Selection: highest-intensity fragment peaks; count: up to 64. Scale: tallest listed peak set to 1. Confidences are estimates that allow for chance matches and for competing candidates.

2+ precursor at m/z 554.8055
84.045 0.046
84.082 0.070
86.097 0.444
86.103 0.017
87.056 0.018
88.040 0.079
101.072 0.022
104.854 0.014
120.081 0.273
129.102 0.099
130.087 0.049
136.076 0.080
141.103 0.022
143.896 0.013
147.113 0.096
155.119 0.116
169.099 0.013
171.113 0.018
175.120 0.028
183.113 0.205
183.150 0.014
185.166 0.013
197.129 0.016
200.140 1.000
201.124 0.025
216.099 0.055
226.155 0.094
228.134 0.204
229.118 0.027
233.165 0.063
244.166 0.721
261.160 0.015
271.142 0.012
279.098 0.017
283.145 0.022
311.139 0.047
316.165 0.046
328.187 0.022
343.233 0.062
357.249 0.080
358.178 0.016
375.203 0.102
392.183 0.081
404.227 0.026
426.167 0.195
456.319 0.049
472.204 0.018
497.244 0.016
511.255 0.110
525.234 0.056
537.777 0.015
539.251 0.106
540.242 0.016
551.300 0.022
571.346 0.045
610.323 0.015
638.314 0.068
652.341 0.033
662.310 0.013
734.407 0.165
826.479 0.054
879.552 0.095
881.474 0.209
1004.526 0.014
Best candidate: NLFYDIVPK
ID confidence: 0.99
Calculated monoisotopic mass: 1107.5964 Da | Backbone bonds with an ion: 7 of 8 | Precursor neutral mass: 1107.596 Da | Termini: one end was not made by the enzyme | Order not fixed by the main ion series: N1-L2
Marked peaks: 84.082 (imm(K-NH3)) | 86.097 (imm(L/I)) | 87.056 (a1) | 88.040 (imm(D)) | 120.081 (imm(F)) | 129.102 (y1-H2O) | 130.087 (y1-NH3) | 136.076 (imm(Y)) | 147.113 (y1) | 197.129 (internal VP) | 200.140 (a2) | 201.124 (internal DI-CO) | 226.155 (y2-H2O) | 228.134 (b2) | 229.118 (internal DI) | 233.165 (internal LF-CO) | 244.166 (y2) | 261.160 (internal LF) | 279.098 (internal YD) | 283.145 (internal FY-CO) | 311.139 (internal FY) | 328.187 (internal DIV) | 343.233 (y3) | 358.178 (b3-NH3) | 375.203 (b3) | 392.183 (internal YDI) | 426.167 (internal FYD) | 456.319 (y4) | 539.251 (internal LFYD) | 571.346 (y5) | 734.407 (y6) | 881.474 (y7)

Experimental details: The sample was sourced from Verticillium dahliae JR2. Experimental condition: strain: JR2; material: mycelium; medium: simulated xylem medium; time: 2 days; extract: GFP pull-down eluate. Cleavage enzyme: trypsin. The mass spectrometer used for acquisition was Q Exactive HF. Charge deconvolution was applied to those fragments whose charge was readable.